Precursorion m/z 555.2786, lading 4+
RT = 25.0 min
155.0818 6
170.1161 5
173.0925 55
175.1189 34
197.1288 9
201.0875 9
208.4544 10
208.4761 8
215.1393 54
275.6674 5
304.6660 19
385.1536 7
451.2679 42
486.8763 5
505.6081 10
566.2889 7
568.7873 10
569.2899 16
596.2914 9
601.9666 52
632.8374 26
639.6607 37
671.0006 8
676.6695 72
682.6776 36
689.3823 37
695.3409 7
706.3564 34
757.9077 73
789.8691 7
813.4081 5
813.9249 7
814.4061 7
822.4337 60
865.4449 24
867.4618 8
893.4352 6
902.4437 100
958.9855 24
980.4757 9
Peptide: TAEIC[Carbamidomethyl]EHLKRDGLEDYIR
Probability correct: 99%
Also possible: n/a
Elemental formula: C94H152N28O32S
Calculated monoisotopic mass: 2217.0848 Da
Matched intensity: 73%
Order not shown by the fragments: G12-L13, Y16-I17
Annotated peaks: 175.12 -> y_1 +R, 451.27 -> y_3 +YI, 566.29 -> y_4 +D, 695.34 -> y_5 +E, 865.44 -> y_7 +GL, 980.48 -> y_8 +D, 568.79 -> y_9++ +R, 632.84 -> y_10++ +K, 689.38 -> y_11++ +L, 757.91 -> y_12++ +H, 505.61 -> y_12+++, 822.43 -> y_13++ +E, 902.44 -> y_14++ +C[Carbamidomethyl], 601.97 -> y_14+++, 958.99 -> y_15++ +I, 639.66 -> y_15+++, 682.68 -> y_16+++ +E, 706.36 -> y_17+++ +A, 173.09 -> b_2 +TA, 813.92 -> y_13-NH3++, 893.44 -> y_14-H2O++, 155.08 -> b_2-H2O, 201.09 -> internal-AE

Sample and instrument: Digestion of the proteins employed trypsin. Measured on Q Exactive (HCD).